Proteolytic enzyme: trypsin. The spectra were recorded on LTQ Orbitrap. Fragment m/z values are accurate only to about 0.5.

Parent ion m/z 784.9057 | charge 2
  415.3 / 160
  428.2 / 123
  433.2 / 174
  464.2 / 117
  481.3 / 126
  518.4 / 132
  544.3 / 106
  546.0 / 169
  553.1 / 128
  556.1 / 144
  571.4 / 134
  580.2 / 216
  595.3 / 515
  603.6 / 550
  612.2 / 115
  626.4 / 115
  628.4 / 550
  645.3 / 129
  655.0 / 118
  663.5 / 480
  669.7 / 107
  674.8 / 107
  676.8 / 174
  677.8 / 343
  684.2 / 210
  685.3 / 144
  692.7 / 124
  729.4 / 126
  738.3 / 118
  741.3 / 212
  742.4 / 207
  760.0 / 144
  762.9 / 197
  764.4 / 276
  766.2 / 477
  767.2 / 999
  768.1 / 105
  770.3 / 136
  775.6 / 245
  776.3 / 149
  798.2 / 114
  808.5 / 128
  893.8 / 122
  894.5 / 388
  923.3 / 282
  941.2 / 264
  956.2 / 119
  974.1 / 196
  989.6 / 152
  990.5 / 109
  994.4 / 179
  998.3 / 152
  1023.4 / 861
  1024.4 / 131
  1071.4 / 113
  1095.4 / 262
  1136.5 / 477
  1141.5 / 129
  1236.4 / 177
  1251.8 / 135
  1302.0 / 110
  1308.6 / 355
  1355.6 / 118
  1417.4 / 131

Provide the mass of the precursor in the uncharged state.
In daltons, 1567.797, from (m/z − 1.00728) × 2.

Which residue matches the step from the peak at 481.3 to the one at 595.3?
Taking the difference yields 114.0, in agreement with asparagine (N), residue mass 114.0.

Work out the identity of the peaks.
y4+ = 481.3; y5+ +N = 595.3; y7+ +IW = 894.5; y8+ +E = 1023.4; y9+ +I = 1136.5; y10++ +D = 626.4; y11+ +G = 1308.6; y11++ = 655.0; b4+ = 433.2; y4-NH3+ = 464.2; b7-H2O+ = 770.3; b9-NH3+ = 1071.4; y8+ iso1 = 1024.4

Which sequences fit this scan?
  FLGDIEIWNQAEK(+6.02) - high

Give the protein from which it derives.
Threonine--tRNA ligase 1, cytoplasmic (Tars1, Q9D0R2), residues 504 to 516.

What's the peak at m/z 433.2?
m/z 433.2 is labelled b4+, which refers to the first 4 residues (FLGD), charge 1+.

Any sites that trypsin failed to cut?
No, none.

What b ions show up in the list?
b4.